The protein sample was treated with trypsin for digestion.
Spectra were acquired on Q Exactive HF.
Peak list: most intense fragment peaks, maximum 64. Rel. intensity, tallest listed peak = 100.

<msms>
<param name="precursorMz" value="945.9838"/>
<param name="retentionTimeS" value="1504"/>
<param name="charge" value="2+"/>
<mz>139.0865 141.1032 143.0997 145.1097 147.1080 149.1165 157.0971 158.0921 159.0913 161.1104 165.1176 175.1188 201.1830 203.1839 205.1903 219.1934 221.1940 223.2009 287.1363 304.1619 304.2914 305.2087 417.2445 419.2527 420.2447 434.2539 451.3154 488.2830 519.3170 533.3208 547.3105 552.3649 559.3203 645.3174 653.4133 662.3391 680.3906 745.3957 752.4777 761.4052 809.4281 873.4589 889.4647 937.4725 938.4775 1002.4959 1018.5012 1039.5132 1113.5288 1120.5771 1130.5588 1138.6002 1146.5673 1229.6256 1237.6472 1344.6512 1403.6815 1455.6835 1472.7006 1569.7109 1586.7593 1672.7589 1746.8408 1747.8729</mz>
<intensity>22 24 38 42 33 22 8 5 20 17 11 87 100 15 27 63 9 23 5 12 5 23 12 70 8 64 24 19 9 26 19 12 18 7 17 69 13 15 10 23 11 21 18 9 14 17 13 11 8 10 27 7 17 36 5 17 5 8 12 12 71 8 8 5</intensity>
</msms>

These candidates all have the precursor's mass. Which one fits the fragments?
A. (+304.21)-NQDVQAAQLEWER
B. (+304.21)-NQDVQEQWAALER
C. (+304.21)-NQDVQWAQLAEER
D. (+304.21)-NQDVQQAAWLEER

Choose B, (+304.21)-NQDVQEQWAALER.

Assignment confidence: 99%
Labelled peaks:
158.0921 y1-NH3
159.0913 W immonium
175.1188 y1
287.1363 y2-NH3
304.1619 y2
417.2445 y3
419.2527 b1
488.2830 y4
519.3170 a2
547.3105 b2
559.3203 y5
645.3174 b3-NH3
662.3391 b3
745.3957 y6
761.4052 b4
873.4589 y7
889.4647 b5
937.4725 parent-NH3++
1002.4959 y8
1018.5012 b6
1113.5288 y9-NH3
1130.5588 y9
1146.5673 b7
1229.6256 y10
1344.6512 y11
1403.6815 b9
1455.6835 y12-NH3
1472.7006 y12
Another precursor seems to contribute: (+304.21)-EVFEETVVTTK(+304.21) [z=2] - y1 451.3154, b2 533.3208, y2 552.3649, y3 653.4133, b3 680.3906, y4 752.4777, b4 809.4281, b5 938.4775